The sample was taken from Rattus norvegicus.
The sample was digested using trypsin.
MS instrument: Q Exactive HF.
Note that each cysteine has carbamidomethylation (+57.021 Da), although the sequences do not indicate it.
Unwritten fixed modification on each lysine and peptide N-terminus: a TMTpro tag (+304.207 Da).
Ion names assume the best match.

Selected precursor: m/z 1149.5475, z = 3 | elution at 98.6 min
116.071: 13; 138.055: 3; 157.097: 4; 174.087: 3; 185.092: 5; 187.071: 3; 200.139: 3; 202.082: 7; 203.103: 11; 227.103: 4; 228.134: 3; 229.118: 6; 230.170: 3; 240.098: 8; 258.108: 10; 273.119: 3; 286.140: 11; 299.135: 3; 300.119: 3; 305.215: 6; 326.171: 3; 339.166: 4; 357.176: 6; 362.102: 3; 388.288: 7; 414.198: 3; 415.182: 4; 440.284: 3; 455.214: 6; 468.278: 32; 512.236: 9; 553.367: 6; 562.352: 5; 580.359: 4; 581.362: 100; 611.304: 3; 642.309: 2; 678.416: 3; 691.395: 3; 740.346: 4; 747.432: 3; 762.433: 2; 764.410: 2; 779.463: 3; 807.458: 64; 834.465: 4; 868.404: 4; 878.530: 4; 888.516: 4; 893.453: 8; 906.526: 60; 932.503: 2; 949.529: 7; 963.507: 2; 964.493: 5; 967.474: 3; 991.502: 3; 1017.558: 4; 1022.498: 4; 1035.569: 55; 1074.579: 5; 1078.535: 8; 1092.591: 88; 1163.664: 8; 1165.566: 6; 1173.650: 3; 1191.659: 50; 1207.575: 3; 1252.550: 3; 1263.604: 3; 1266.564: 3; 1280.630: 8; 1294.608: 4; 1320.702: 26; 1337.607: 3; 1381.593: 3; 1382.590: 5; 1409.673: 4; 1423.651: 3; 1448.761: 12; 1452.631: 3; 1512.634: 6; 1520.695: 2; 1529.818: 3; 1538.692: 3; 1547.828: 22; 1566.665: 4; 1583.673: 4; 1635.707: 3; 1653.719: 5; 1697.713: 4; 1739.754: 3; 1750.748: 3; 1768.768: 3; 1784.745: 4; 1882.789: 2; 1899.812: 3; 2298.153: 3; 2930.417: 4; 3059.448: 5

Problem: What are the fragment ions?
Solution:
116.07 → y1 +P
203.10 → y2 +S
949.53 → y6
1280.63 → y9 +SDE
1409.67 → y10 +E
1768.77 → y13 +DDE
1899.81 → y14 +M
468.28 → b1 +Y
581.36 → b2 +I
678.42 → b3 +P
807.46 → b4 +E
906.53 → b5 +V
1035.57 → b6 +E
1092.59 → b7 +G
1191.66 → b8 +V
1320.70 → b9 +E
1448.76 → b10 +Q
1547.83 → b11 +V
2930.42 → b20
3059.45 → b21 +E
185.09 → y2-18
299.14 → y3-18
300.12 → y3-17
932.50 → y6-17
1263.60 → y9-17
1520.70 → y11-18
1750.75 → y13-18
1882.79 → y14-17
888.52 → b5-18
1017.56 → b6-18
1074.58 → b7-18
1173.65 → b8-18
1529.82 → b11-18
440.28 → a1
553.37 → a2
779.46 → a4
878.53 → a5
1163.66 → a8
157.10 → internal GV
174.09 → internal NS-28
187.07 → internal EG
200.14 → internal QV-28
202.08 → internal NS
227.10 → internal PE
228.13 → internal QV
229.12 → internal EV
240.10 → internal EQ-18
258.11 → internal EQ
273.12 → internal ANS
286.14 → internal VEG
326.17 → internal PEV
339.17 → internal VEQ-18
357.18 → internal VEQ
362.10 → internal MDD
414.20 → internal GVEQ
415.18 → internal EVEG
455.21 → internal PEVE
512.24 → internal PEVEG
562.35 → internal EK
611.30 → internal PEVEGV
691.40 → internal EKE
747.43 → internal KEAN
762.43 → internal EKEA
764.41 → internal SDEK
305.22 → intact tag

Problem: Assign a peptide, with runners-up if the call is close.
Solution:
- YIPEVEGVEQVMDDEESDEKEANSP - 99%

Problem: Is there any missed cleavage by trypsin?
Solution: Missed cleavage count: 1; located after K20.